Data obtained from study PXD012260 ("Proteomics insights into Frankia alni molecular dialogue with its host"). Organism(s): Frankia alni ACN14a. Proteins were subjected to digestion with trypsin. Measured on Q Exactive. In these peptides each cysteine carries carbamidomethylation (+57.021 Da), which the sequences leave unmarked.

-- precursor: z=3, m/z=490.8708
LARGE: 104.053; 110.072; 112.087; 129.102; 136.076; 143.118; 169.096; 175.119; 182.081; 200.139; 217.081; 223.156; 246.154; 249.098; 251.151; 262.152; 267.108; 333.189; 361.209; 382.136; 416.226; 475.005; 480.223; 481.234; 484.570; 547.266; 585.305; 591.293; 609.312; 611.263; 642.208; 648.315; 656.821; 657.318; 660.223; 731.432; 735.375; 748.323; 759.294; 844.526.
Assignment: EHDYDVTMM(ox)SAR
How sure: 0.95
Modifications: oxidation on M9; Molecular formula: C59H91N17O23S2; Precursor mass error: -0.6 ppm; Explained intensity: 50%; Bonds covered: 9 of 11; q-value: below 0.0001; Protein: Oxygenase subunit protein (FRAAL1810, Q0RPR9); Species: Frankia alni; Measured neutral mass: 1469.591 Da; Residues whose order the peaks leave open: E1-H2, Y4-D5
Peak labels:
y1: 175.119
y2: 246.154
y3: 333.189
y4: 480.223
y5: 611.263
b2: 267.108
b3: 382.136
b5: 660.223
b6: 759.294
y4-CH4SO: 416.226
y5-CH4SO: 547.266
y6-CH4SO: 648.315
b2-H2O: 249.098
b5-H2O: 642.208
imm(M): 104.053
imm(H): 110.072
imm(R-NH3): 112.087
imm(Y): 136.076